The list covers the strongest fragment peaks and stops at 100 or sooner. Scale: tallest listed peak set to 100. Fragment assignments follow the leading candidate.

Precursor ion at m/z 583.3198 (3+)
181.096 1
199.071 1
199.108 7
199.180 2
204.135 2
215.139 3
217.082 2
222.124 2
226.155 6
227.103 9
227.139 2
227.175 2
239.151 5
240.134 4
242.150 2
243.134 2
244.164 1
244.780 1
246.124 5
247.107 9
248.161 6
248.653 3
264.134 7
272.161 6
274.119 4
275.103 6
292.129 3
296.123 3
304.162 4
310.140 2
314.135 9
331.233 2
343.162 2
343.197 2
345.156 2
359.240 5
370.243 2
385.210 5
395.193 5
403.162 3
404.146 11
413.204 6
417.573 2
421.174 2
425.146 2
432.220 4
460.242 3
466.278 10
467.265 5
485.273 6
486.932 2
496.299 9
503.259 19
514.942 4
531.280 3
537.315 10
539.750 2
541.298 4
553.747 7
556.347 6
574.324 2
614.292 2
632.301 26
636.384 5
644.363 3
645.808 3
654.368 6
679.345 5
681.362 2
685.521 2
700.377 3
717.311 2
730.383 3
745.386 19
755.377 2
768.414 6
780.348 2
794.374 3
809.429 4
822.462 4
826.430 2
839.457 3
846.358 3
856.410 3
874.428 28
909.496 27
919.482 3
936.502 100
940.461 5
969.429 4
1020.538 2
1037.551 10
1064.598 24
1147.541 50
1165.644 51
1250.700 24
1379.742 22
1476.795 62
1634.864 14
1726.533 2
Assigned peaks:
359.240: y3 +AIR
496.299: y4 +H
248.653: y4++
654.368: y6 +AS
768.414: y7 +N
839.457: y8 +A
936.502: y9 +P
1064.598: y10 +K
1250.700: y12 +SV
1379.742: y13 +E
1476.795: y14 +P
1634.864: y16 +GT
272.161: b3 +LGT
919.482: y9-NH3
460.242: y9-NH3++
730.383: y14-NH3++
809.429: y16-NH3++
244.164: a3
181.096: int TP-H2O
199.071: int ES-H2O
199.108: int TP
217.082: int ES
226.155: int KP
227.103: int PE
296.123: int PES-H2O
314.135: int PES
413.204: int PESV
541.298: int PESVK
Proposed peptide: LGTPESVKPANASHAIR (99%)
Molecular formula: C75H126N24O24
Precursor error: -0.1 ppm
Matched intensity: 43%
Protein match: Mediator of RNA polymerase II transcription subunit 14 (RGR1, P19263)
Measured neutral mass: 1746.938 Da
Stretches of unproven order: G2-T3, S6-V7, A12-S13, A15-R17

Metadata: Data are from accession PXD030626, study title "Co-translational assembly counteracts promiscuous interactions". Sample from Saccharomyces cerevisiae. Sample conditions: material: affinity pull-down eluate. Cleaved with trypsin. The spectra were recorded on Orbitrap Fusion Lumos. Processing: isotope clusters collapsed and converted to charge 1; other peaks left as measured.